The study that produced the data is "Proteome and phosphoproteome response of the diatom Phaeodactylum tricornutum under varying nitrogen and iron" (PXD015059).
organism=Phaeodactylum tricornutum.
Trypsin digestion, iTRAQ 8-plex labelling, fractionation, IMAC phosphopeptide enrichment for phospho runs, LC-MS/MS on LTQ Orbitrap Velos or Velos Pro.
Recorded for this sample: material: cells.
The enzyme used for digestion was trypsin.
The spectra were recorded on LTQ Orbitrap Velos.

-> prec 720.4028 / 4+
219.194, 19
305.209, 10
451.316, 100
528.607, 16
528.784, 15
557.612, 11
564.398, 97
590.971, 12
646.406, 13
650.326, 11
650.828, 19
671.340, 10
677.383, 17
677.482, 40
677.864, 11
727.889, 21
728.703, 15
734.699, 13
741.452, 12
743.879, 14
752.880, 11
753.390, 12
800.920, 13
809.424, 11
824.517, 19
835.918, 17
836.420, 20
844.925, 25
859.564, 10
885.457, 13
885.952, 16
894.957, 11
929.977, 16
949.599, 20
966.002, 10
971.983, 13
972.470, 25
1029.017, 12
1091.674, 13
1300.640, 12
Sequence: (itraq8)-LDIDHASPSLTM(ox)SVAAGNTLLK(itraq8)
ID confidence: fairly confident, 90%
Mods: an iTRAQ 8-plex tag on the N-terminus, oxidation on M12 and an iTRAQ 8-plex tag on K22 | Monoisotopic mass: 2877.5731 Da | Precursor error: +3.1 ppm | Bond coverage: 10 of 21 | Protein's organism: Phaeodactylum tricornutum | Order taken from the database: L1-I3, D4-S7, P8-T11, M12-S13, G17-T19
Peak annotations:
ion	m/z
y1	451.316
y2	564.398
y3	677.482
y6	949.599
y8	1091.674
b3	646.406
b7^2+	528.784
b11^2+	727.889
b13^2+	844.925
b15^2+	929.977
b13-18^2+	835.918
b14-18^2+	885.457
tag ion	305.209
b13-18^2+ 13C	836.420
b14-18^2+ 13C	885.952